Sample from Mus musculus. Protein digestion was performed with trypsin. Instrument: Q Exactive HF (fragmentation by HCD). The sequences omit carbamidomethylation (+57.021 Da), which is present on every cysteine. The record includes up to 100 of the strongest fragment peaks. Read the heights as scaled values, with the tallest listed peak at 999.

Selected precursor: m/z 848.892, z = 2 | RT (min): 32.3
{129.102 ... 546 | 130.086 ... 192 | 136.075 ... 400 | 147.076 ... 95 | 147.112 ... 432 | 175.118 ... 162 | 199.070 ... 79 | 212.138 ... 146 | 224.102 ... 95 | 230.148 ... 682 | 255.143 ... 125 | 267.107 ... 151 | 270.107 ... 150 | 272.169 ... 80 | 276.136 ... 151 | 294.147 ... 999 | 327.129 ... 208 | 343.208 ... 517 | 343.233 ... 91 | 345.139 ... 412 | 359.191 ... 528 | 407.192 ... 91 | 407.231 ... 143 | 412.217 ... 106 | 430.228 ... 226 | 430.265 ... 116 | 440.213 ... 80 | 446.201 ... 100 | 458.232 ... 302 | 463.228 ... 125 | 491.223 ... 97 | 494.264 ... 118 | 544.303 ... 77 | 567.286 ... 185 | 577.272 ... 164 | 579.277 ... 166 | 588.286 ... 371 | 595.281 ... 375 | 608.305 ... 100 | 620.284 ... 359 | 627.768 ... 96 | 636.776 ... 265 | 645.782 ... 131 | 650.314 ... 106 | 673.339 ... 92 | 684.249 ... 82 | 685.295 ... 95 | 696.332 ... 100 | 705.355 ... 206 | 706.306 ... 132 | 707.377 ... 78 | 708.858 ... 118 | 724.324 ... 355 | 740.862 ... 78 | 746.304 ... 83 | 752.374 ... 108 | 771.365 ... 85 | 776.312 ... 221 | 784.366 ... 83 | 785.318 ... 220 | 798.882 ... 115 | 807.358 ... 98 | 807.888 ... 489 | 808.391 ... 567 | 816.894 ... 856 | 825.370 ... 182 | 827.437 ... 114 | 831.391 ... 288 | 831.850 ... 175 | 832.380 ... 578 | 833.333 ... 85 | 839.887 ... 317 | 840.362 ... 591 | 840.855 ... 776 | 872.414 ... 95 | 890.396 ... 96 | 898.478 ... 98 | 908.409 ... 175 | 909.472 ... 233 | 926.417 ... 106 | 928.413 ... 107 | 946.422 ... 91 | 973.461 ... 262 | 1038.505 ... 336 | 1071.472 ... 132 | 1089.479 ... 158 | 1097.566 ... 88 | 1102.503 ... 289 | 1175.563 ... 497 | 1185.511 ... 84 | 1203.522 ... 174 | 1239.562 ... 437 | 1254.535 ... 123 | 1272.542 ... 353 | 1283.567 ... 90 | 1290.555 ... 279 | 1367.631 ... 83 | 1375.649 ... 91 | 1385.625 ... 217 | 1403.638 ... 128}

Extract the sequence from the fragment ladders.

Precursor (2+) at m/z 848.892: neutral mass 1695.769 Da.

y series, read from the C-terminus, beginning at water plus a proton (19.018):
y1 147.112: +128.094 = K
y2 294.147: +147.035 = M(+15.99)
y3 407.231: +113.084 = L/I
y4 494.264: +87.033 = S
y5 608.305: +114.041 = N
y6 771.365: +163.060 = Y
y7 872.414: +101.049 = T
y8 973.461: +101.047 = T
y9 1102.503: +129.042 = E
y10 1239.562: +137.059 = H
Beyond the last y ion, up to the whole peptide (MH+): 457.21 = an unresolved gap

b series, read from the N-terminus, starting from a proton (1.007):
b? 345.139: +344.132 = an unresolved gap
b? 595.281: +250.142 = perhaps H + L/I (order unknown)
b? 724.324: +129.043 = E
b? 825.370: +101.046 = T
b? 926.417: +101.047 = T
b? 1089.479: +163.062 = Y
b? 1203.522: +114.043 = N
b? 1290.555: +87.033 = S
b? 1403.638: +113.083 = L/I
From the end of the b ladder to the whole peptide (MH+, less water): 275.13 = perhaps F + Q, or K + M(+15.99) (order unknown)

Joining the ladders at b 345.139 and y 1239.562: 113.08 = L/I

These singly charged ions give only part of the sequence: <344.132>LHETTYNSLM(ox)K. Each L may be isoleucine.

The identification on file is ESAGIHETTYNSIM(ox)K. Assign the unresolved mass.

ESAG weighs 344.133, for the gap of 344.132.
The peptide's calculated mass is 1695.777 Da.

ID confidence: secure, 99%
Ions assigned: 129.10 [y1-H2O]; 130.09 [y1-NH3]; 136.08 [immonium Y]; 147.11 [y1]; 199.07 [b2-H2O]; 230.15 [y2-CH4SO]; 267.11 [internal HE]; 270.11 [b3-H2O]; 276.14 [y2-H2O]; 294.15 [y2]; 327.13 [b4-H2O]; 343.23 [y3-CH4SO]; 345.14 [b4]; 407.23 [y3]; 430.27 [y4-CH4SO]; 440.21 [b5-H2O]; 494.26 [y4]; 544.30 [y5-CH4SO]; 567.29 [a6]; 577.27 [b6-H2O]; 588.29 [y10-CH4SO^2]; 595.28 [b6]; 608.31 [y5]; 620.28 [y10^2]; 636.78 [b12-H2O^2]; 645.78 [b12^2]; 696.33 [y12-H2O^2]; 706.31 [b7-H2O]; 708.86 [y13-CH4SO^2]; 724.32 [b7]; 740.86 [y13^2]; 752.37 [y14-CH4SO^2]; 771.37 [y6]; 784.37 [y14^2]; 807.36 [b8-H2O]; 816.89 [p-CH4SO^2]; 825.37 [b8]; 839.89 [p-H2O^2]; 872.41 [y7]; 908.41 [b9-H2O]; 926.42 [b9]; 973.46 [y8]; 1038.51 [y9-CH4SO]; 1071.47 [b10-H2O]; 1089.48 [b10]; 1102.50 [y9]; 1175.56 [y10-CH4SO]; 1185.51 [b11-H2O]; 1203.52 [b11]; 1239.56 [y10]; 1272.54 [b12-H2O]; 1290.56 [b12]; 1375.65 [a13]; 1385.63 [b13-H2O]; 1403.64 [b13]